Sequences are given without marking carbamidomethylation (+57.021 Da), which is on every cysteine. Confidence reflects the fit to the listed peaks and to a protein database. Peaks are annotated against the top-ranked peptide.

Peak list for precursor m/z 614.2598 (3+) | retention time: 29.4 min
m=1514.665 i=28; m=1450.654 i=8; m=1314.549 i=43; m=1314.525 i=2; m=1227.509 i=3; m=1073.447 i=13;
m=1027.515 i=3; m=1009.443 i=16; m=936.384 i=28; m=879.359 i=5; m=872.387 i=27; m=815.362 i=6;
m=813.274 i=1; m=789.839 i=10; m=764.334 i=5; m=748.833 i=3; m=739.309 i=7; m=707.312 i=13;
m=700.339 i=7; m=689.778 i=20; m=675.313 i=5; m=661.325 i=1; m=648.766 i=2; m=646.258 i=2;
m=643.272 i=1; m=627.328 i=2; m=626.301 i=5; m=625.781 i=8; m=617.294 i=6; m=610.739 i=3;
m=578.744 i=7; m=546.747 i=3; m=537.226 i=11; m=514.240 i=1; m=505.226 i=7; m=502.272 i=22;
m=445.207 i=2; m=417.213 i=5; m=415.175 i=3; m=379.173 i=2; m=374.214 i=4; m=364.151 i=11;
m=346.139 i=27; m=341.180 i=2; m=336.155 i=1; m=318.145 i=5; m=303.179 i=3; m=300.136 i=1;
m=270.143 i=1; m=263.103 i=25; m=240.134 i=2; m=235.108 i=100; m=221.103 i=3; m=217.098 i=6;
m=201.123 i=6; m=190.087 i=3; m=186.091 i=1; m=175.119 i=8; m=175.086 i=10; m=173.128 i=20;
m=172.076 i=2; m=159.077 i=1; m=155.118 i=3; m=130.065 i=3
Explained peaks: 235.108 = a2, 1314.549 = y12-CH4SO, 1514.665 = y14-CH4SO, 936.384 = y8, 872.387 = y8-CH4SO, 346.139 = b3-H2O, 263.103 = b2, 502.272 = y4, 689.778 = y12^2+, 173.128 = int(TV-CO), 1009.443 = y9-CH4SO, 707.312 = y13-CH4SO^2+, 1073.447 = y9, 364.151 = b3, 537.226 = y9^2+, 789.839 = y14^2+, 175.119 = y1, 700.339 = y6-CH4SO, 578.744 = y10-CH4SO^2+, 505.226 = y9-CH4SO^2+, 739.309 = y13^2+, 201.123 = int(TV), 815.362 = y7-CH4SO, 617.294 = y5, 879.359 = y7, 764.334 = y6, 374.214 = y3, 610.739 = y10^2+, 1227.509 = y11-CH4SO, 303.179 = y2, 445.207 = b4-H2O, 646.258 = y11^2+, 336.155 = a3, 159.077 = int(SA)
Proposed peptides:
  DFTVSAM[Oxidation]HGDM[Oxidation]DQAQR - 99%
Mods: oxidation on M7 and oxidation on M11
Chemical formula: C73H113N23O29S2
Monoisotopic mass: 1839.7516 Da
Precursor mass error: +3.2 ppm
Intensity explained: 84%
Bonds covered: 14 of 15
Observed mass: 1839.758 Da
Order not fixed by the main ion series: D1-F2

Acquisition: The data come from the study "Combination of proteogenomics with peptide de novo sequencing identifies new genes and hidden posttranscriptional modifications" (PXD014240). Sample from Sordaria macrospora. Sample details: strain: R19027 (wild type); genotype: wild type; genome: PRJNA391581; material: mycelium; time: 7 days; medium: BMM liquid medium; method: trypsin digestion, pH 8. Cleaved with trypsin.